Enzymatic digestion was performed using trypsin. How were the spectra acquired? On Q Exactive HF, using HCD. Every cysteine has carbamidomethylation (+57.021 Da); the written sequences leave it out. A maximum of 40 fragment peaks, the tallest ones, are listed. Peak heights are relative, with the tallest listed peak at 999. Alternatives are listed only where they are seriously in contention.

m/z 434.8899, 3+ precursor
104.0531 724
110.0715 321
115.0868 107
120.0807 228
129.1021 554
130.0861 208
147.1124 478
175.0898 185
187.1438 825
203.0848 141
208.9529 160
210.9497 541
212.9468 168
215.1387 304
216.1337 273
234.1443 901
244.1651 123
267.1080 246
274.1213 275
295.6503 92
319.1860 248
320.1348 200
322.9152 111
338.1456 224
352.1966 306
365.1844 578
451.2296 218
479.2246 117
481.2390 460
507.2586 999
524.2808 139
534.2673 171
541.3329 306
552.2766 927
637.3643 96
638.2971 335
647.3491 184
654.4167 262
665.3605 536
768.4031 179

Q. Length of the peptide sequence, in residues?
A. The peptide is 12 residues long.

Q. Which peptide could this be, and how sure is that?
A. TIHEALMAAMSK
Chance of being right: 99%

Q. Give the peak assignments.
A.
507.2586 → y(5)
552.2766 → b(5)
234.1443 → y(2)
187.1438 → a(2)
104.0531 → imm(M)
365.1844 → y(3)
129.1021 → y(1)-H2O
665.3605 → b(6)
147.1124 → y(1)
481.2390 → b(4)
638.2971 → y(6)
110.0715 → imm(H)
352.1966 → b(3)
215.1387 → b(2)
274.1213 → internal-MAA
216.1337 → y(2)-H2O
267.1080 → internal-HE
338.1456 → internal-HEA
451.2296 → internal-IHEA
130.0861 → y(1)-NH3
320.1348 → internal-HEA-H2O
175.0898 → internal-MA-CO
647.3491 → b(6)-H2O
534.2673 → b(5)-H2O
203.0848 → internal-MA
524.2808 → a(5)
637.3643 → a(6)

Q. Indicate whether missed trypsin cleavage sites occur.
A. No site was missed.

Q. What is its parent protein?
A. (thale cress) hypothetical protein (AN1_LOCUS8576, A0A5S9X0A3, Arabidopsis thaliana), residues 307 to 318 (shared; other genes: 3).